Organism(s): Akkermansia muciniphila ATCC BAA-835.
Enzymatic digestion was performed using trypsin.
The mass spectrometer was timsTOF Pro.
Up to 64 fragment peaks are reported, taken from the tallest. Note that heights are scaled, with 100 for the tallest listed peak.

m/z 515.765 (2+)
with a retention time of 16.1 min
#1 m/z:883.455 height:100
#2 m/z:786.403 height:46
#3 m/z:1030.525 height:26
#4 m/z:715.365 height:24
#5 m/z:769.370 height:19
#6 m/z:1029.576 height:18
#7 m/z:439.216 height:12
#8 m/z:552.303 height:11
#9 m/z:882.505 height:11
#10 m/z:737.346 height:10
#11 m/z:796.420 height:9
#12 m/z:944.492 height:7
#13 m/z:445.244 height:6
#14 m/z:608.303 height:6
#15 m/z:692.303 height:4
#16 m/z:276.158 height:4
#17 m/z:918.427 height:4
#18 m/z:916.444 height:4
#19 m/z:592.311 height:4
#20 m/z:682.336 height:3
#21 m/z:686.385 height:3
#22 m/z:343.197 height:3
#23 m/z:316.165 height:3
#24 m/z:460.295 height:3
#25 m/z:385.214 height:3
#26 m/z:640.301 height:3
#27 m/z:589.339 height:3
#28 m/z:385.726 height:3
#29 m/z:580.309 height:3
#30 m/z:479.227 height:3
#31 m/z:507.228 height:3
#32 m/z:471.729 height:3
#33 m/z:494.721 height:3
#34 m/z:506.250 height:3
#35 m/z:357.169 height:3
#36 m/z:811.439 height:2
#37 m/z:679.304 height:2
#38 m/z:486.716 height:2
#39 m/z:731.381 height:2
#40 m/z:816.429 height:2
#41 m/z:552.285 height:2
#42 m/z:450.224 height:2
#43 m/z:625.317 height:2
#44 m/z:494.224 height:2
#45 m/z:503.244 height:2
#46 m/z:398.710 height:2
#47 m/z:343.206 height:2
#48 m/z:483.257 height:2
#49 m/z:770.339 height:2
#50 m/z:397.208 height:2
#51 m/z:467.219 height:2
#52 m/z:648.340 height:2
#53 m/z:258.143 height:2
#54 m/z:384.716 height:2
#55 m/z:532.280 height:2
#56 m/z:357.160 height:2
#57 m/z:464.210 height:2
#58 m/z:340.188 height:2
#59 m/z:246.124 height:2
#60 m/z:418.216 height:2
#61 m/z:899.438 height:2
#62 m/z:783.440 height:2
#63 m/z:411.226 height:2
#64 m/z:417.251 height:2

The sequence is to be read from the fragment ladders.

Charge 2+ and m/z 515.765 put the neutral mass of the precursor at 1029.515 Da.

The y ions, taken from the C-terminus, build up from water plus a proton (19.018):
y2 276.158: +257.140 = a gap that fits E + K, or R + T (order open)
y3 439.216: +163.058 = Y
y4 552.303: +113.087 = L/I
y5 715.365: +163.062 = Y
y6 786.403: +71.038 = A
y7 883.455: +97.052 = P
From: last y ion; to: whole peptide (MH+); difference: 147.07 = F

b ions: N-terminus first, starting mass one proton (1.007):
b ion 316.165: +315.158 = residues left unassigned
b ion 479.227: +163.062 = Y
b ion 592.311: +113.084 = L/I
Final b -> MH+ less water: 420.20 = residues left unassigned

What the steps support is FPAYLY[gap 257.140]; they leave the rest open. Read L as L or I.

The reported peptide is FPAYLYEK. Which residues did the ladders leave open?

The gap of 257.140 is EK, calculated 257.138.
The whole peptide comes to 1029.517 Da, against 1029.515 measured.

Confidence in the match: very strong, 99%
Ion assignments: y2-H2O 258.143, y2 276.158, b3 316.165, y3 439.216, PAYL internal 445.244, b4 479.227, y4 552.303, b5 592.311, PAYLY internal 608.303, y5 715.365, PAYLYE internal 737.346, y6-NH3 769.370, y6 786.403, y7 883.455, prec 1030.525